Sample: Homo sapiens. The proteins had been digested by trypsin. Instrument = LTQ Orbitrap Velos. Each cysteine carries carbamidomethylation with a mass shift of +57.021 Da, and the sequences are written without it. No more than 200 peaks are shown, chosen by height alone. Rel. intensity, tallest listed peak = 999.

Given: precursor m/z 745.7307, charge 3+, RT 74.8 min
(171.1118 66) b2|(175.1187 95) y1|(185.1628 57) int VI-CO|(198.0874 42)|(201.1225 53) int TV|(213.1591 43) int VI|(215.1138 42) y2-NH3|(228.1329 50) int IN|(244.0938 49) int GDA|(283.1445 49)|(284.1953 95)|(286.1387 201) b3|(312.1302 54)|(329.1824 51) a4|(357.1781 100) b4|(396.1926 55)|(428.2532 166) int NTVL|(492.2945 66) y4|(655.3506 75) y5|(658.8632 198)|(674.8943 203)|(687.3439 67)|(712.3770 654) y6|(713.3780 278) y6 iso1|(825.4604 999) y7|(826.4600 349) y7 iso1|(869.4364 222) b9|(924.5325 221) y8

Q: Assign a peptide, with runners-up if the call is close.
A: LGDAVEQGVINNTVLGYFIGR (near certain, 99%)

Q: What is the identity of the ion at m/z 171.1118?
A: Identity of m/z 171.1118: b2 - the first 2 residues (LG), charge 1+.

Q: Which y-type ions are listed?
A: y1, y4, y5, y6, y7 and y8.